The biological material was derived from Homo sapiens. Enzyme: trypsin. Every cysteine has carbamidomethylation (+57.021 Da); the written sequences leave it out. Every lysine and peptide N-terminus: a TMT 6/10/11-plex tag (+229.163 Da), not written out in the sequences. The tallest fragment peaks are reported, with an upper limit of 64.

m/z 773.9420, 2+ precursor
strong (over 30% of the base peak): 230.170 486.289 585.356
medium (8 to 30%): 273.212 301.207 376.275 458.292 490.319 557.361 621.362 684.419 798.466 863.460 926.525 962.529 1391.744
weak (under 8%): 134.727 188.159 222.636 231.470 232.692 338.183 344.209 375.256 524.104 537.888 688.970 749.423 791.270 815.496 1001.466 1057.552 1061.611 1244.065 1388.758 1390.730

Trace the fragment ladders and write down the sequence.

With a charge of 2+, the precursor at m/z 773.9420 amounts to 1545.869 Da as a neutral molecule.

Starting from water plus a proton (19.018), the y series reads from the C-terminus:
y1 376.275: +357.257 = K(+229.16)
y2 490.319: +114.044 = N
y3 621.362: +131.043 = M
y4 749.423: +128.061 = Q
y5 863.460: +114.037 = N
y6 962.529: +99.069 = V
Final y -> MH+: 584.35 = a stretch that the mass alone does not identify

b series (read from the N-terminus; start 1.007, a proton):
b1 301.207: +300.200 = A with the terminal +229.16
b3 486.289: +185.082 = possibly A + N, or G + Q (order not shown)
b4 585.356: +99.067 = V
b5 684.419: +99.063 = V
b6 798.466: +114.047 = N
b7 926.525: +128.059 = Q
MH+ - H2O - last b ion: 602.34 = a stretch that the mass alone does not identify

These singly charged ions give only part of the sequence: A<185.082>VVNQMNK.

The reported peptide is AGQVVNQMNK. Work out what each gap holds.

Gap 185.082 -> GQ (185.080)
The peptide's calculated mass is 1545.870 Da.

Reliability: confident
Assigned peaks: y1 +K 376.275, y2 +N 490.319, y3 +M 621.362, y4 +Q 749.423, y5 +N 863.460, y6 +V 962.529, b1 +A 301.207, b3 +GQ 486.289, b4 +V 585.356, b5 +V 684.419, b6 +N 798.466, b7 +Q 926.525, a1 273.212, a3 458.292, a4 557.361, tag ion 230.170